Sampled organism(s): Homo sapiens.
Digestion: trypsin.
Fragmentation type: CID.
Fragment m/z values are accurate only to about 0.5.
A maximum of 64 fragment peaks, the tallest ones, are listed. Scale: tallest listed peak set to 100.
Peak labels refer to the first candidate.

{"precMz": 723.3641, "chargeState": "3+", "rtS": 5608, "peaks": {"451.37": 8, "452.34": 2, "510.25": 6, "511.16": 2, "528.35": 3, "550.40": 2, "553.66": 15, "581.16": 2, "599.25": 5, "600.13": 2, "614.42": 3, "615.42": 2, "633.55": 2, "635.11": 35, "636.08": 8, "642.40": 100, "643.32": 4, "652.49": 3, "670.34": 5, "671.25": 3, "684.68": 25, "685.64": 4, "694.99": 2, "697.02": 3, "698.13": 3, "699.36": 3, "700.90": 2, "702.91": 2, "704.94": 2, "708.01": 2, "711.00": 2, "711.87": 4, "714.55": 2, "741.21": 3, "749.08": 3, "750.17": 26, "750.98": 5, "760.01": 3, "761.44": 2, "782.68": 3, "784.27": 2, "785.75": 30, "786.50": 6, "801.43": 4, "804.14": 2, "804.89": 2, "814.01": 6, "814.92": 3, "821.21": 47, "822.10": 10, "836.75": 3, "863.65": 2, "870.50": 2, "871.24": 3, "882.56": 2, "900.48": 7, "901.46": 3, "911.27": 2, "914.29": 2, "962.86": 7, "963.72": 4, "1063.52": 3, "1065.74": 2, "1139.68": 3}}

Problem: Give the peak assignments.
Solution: {"y1+ +K[+304.2071]": 451.37, "y7++": 553.66, "y8++ +Y": 635.11, "y9++ +V": 684.68, "y10++ +M": 750.17, "y11++ +A": 785.75, "y12++ +A": 821.21, "y13++ +V": 870.50, "y15+++ +PS": 642.40, "b5+": 528.35, "b6+ +A": 599.25, "b7+ +A": 670.34, "b8+ +M": 801.43, "b9+ +V": 900.48, "b10+ +Y": 1063.52, "b5-H2O+": 510.25, "y1+ M+1": 452.34, "b5-H2O+ M+1": 511.16, "b6+ M+1": 600.13, "b7+ M+1": 671.25, "b9+ M+1": 901.46}

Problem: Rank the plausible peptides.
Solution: DEPSVAAMVYPFTGDHK[+304.2071]
Certainty: 99%

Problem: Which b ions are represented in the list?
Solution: b5, b6, b7, b8, b9 and b10.